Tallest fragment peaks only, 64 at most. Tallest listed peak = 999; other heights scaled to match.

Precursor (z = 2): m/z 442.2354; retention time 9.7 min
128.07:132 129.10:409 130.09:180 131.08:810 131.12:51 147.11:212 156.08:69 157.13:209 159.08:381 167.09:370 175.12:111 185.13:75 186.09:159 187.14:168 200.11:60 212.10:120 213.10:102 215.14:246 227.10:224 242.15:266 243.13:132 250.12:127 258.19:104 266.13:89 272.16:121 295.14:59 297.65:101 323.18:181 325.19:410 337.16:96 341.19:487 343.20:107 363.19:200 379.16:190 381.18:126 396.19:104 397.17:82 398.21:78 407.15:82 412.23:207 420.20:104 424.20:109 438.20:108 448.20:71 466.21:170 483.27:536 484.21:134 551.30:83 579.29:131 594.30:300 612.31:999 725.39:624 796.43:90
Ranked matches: {"SALEAAH(+57.02)K": "probable, 90%"}
Molecular formula: C37H62N12O13
Error: +0.4 ppm
Explained intensity: 59%
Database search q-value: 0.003
Protein's organism: Mus musculus
Residues the ladder does not order: none
Matched peaks: 612.31 [y5] | 131.08 [a2] | 725.39 [y6] | 483.27 [y4] | 341.19 [y2] | 129.10 [y1-H2O] | 159.08 [b2] | 594.30 [y5-H2O] | 215.14 [internal LE-CO] | 147.11 [y1] | 157.13 [internal AL-CO] | 412.23 [y3] | 323.18 [y2-H2O] | 130.09 [y1-NH3] | 243.13 [internal LE] | 272.16 [b3] | 297.65 [y5-H2O²⁺] | 796.43 [y7] | 266.13 [internal AH(+57.02)] | 185.13 [internal AL]

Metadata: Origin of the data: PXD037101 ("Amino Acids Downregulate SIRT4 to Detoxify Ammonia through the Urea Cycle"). The sample under study is from Mus musculus. Experimental condition: material: liver; extract: carbamyl-lysine peptide immunoenrichment. Digested with trypsin. Fragmentation: HCD; instrument: Orbitrap Fusion Lumos.